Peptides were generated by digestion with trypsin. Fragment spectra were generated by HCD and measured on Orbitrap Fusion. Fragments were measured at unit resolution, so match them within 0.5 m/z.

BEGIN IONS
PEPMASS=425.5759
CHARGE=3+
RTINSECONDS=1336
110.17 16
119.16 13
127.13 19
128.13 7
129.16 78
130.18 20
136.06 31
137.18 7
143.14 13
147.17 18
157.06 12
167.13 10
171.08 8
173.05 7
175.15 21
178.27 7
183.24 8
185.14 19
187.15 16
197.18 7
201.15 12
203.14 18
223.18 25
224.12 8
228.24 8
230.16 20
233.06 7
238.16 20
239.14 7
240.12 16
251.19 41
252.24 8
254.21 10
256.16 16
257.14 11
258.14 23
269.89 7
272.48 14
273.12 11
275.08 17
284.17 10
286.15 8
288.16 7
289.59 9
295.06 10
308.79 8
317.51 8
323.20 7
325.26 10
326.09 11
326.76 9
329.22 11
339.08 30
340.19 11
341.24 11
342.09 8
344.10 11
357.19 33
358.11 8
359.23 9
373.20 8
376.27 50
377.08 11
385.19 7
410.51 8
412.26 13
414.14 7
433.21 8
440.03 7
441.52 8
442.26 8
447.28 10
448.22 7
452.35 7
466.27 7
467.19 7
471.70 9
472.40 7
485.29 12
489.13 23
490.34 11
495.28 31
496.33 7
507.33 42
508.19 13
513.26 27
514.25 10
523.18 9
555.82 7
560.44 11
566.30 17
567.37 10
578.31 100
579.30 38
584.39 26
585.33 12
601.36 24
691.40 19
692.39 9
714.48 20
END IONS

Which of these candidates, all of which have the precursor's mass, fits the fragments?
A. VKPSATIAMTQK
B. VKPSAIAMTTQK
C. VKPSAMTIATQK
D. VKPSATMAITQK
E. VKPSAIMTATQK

It's A: VKPSATIAMTQK. Matched ions (b and y): 13 for A, 8 for B, 10 for C, 11 for D and 9 for E.

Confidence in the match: almost certain, 99%
Fragment matches: y5 at 578.31 | y1-H2O at 129.16 | y3 at 376.27 | y4 at 507.33 | y5 13C at 579.30 | b6 at 584.39 | y2-NH3 at 258.14 | y6 at 691.40 | y1 at 147.17 | y4 13C at 508.19 | b4 at 412.26 | b6 13C at 585.33 | y3 13C at 377.08 | b3 at 325.26 | y6 13C at 692.39 | y3-NH3 at 359.23 | b2 at 228.24 | b5-NH3 at 466.27